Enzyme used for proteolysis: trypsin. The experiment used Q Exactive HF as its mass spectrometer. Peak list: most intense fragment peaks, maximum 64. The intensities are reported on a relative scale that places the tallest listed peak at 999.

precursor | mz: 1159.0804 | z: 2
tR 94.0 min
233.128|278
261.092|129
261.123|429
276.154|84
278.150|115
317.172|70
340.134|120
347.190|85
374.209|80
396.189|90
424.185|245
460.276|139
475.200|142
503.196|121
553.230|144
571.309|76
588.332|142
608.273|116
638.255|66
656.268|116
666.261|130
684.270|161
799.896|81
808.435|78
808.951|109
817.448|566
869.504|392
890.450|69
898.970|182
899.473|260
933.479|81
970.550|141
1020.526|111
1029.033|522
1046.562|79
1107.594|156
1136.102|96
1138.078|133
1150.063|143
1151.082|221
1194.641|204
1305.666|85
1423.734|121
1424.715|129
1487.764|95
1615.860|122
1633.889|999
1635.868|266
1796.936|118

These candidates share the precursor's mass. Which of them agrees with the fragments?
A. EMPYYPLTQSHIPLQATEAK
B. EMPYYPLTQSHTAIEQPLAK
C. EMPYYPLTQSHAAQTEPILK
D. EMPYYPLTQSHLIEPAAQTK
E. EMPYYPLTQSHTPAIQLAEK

E, which is EMPYYPLTQSHTPAIQLAEK.

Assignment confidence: 99%
Fragment ions: 233.128 [int PY-CO], 261.092 [b2], 261.123 [int PY], 276.154 [y2], 340.134 [b3-H2O], 347.190 [y3], 424.185 [int PYY], 460.276 [y4], 503.196 [b4-H2O], 571.309 [y5-NH3], 588.332 [y5], 656.268 [a5], 666.261 [b5-H2O], 684.270 [b5], 808.435 [y15-H2O 2+], 817.448 [y15 2+], 869.504 [y8], 890.450 [y16-NH3 2+], 898.970 [y16 2+], 899.473 [y16 2+ 13C], 970.550 [y9], 1020.526 [y18-NH3 2+], 1029.033 [y18 2+], 1107.594 [y10], 1150.063 [precursor-H2O 2+], 1194.641 [y11], 1305.666 [y12-NH3], 1423.734 [y13], 1615.860 [y15-H2O], 1633.889 [y15], 1796.936 [y16]